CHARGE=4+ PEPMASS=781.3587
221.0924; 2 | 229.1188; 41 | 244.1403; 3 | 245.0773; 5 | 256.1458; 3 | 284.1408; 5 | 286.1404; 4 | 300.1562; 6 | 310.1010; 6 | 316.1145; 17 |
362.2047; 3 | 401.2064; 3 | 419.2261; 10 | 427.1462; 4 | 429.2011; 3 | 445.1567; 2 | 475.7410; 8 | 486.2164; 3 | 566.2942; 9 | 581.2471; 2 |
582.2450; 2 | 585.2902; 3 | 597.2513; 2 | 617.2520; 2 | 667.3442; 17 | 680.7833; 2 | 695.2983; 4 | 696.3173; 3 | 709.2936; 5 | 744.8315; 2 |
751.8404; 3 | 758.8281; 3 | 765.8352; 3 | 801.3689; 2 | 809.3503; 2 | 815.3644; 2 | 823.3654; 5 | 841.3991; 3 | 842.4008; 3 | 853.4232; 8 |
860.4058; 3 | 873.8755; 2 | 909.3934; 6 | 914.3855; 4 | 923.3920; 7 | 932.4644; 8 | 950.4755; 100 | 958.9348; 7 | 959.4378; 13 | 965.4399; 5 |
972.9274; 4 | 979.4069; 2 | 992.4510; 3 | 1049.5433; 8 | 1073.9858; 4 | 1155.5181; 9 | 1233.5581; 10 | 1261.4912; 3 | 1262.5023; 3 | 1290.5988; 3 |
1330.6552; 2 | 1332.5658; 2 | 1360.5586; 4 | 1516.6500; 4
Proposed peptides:
- VEAEDLGVYYC(gsh)FQGSHVPRTFGGGTK, probability 30%
Fragment assignments: {"229.1188": "b2", "286.1404": "internal DLG", "300.1562": "b3", "316.1145": "internal AED", "362.2047": "y4", "401.2064": "a4", "419.2261": "y5", "429.2011": "b4", "445.1567": "internal EAED", "566.2942": "y6", "667.3442": "y7", "696.3173": "b7-H2O", "860.4058": "y21 3+", "965.4399": "y24 3+", "992.4510": "y16 2+", "1073.9858": "y17 2+", "1155.5181": "y18 2+", "1233.5581": "y20 2+"}

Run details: Enzymatic digestion was performed using trypsin. Which instrument and fragmentation? Q Exactive HF and HCD.